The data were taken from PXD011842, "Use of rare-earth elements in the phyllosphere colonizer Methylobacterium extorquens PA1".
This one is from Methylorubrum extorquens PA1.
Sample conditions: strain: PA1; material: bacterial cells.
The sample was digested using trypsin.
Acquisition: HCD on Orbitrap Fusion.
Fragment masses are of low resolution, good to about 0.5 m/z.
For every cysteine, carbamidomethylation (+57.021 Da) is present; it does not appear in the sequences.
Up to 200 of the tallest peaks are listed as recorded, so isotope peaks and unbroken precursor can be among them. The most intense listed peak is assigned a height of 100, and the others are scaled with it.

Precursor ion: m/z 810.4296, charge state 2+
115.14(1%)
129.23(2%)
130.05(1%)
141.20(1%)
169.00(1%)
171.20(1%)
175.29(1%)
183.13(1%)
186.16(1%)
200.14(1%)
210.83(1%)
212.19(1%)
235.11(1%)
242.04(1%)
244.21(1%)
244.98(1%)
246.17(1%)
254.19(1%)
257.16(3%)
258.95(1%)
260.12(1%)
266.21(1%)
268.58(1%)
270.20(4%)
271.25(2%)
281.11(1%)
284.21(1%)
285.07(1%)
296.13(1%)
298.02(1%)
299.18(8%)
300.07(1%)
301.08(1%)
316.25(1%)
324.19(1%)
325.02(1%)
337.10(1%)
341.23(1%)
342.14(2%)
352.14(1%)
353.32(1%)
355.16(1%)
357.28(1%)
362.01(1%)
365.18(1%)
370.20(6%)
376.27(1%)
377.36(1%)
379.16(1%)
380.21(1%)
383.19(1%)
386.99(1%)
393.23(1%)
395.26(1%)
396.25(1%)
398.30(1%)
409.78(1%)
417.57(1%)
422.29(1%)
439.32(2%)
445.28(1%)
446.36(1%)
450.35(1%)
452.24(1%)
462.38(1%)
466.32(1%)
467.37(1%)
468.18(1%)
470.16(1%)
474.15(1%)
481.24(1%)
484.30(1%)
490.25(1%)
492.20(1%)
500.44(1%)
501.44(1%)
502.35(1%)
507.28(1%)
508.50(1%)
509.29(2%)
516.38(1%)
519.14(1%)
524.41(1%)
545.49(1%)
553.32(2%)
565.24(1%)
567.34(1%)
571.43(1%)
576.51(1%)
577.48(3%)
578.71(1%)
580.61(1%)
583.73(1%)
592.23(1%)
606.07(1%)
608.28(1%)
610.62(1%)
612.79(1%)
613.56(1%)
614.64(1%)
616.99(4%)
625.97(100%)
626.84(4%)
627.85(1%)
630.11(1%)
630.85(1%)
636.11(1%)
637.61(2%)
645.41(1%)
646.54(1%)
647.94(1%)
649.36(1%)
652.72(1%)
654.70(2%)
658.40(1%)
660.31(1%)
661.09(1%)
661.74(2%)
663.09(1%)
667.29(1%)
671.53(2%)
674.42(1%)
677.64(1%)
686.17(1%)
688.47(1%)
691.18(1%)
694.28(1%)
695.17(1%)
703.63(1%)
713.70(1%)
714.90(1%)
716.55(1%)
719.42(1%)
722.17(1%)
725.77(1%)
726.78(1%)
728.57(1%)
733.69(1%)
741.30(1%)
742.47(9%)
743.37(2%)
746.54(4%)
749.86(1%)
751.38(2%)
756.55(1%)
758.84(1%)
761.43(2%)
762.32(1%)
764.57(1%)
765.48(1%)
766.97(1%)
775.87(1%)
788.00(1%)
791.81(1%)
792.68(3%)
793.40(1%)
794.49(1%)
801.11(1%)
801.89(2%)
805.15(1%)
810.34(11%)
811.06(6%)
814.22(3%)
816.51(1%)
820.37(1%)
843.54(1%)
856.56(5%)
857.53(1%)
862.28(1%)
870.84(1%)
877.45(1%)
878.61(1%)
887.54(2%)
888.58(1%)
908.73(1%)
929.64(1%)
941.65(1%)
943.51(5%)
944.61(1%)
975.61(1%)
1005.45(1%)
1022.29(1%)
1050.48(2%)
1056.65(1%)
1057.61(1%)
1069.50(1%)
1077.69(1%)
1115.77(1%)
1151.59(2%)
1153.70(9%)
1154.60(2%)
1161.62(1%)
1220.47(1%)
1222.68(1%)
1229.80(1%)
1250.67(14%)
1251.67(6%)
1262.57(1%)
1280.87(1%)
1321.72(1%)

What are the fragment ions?
b3 at 299.18 | b4 at 370.20 | y11 2+ at 577.48 | y12-H2O 2+ at 616.99 | y12 2+ at 625.97 | y7 at 742.47 | y7 iso1 at 743.37 | b8-H2O at 746.54 | y8 at 856.56 | y8 iso1 at 857.53 | y9 at 943.51 | y9 iso1 at 944.61 | y11 at 1153.70 | y11 iso1 at 1154.60 | y12 at 1250.67 | y12 iso1 at 1251.67

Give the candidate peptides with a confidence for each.
LGQAPPLSNPEAAQAR [0.99]

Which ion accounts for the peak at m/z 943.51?
That's y9 at m/z 943.51, in other words the last 9 residues (SNPEAAQAR), charge 1+.